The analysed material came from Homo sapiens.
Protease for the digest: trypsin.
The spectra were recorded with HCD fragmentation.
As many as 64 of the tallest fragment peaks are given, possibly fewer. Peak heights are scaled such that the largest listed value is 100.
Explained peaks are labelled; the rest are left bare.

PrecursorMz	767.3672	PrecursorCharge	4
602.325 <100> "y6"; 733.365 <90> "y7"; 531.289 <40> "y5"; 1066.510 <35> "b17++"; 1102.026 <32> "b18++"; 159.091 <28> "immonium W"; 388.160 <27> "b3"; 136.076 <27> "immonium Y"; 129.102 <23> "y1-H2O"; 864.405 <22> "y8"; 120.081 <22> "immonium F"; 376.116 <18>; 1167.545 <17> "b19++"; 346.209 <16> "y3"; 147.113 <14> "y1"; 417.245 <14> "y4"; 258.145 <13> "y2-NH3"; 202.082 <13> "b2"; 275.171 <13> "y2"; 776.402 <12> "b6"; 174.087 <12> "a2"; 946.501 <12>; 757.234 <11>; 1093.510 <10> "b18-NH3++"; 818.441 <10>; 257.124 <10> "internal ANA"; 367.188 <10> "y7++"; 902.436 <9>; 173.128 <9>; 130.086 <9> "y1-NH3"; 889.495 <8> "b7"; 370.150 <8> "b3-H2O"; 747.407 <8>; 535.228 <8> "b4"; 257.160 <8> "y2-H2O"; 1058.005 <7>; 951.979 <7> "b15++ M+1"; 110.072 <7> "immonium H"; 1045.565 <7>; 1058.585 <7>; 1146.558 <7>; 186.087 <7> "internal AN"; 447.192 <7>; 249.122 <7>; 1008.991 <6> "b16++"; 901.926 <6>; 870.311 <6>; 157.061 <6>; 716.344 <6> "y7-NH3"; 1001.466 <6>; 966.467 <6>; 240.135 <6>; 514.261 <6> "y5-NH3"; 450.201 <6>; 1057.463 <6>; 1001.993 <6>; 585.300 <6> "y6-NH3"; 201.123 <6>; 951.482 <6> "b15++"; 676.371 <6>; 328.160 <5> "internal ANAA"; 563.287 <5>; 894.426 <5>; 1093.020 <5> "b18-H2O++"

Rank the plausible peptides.
1. NSWFKILQEYVEHQVDDAMMANAAQK	0.99

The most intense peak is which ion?
The peak at m/z 602.325 is y6: the last 6 residues (ANAAQK), charge 1+.

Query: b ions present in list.
b2, b3, b4, b6, b7, b15, b16, b17, b18 and b19.

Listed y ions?
y1, y2, y3, y4, y5, y6, y7 and y8.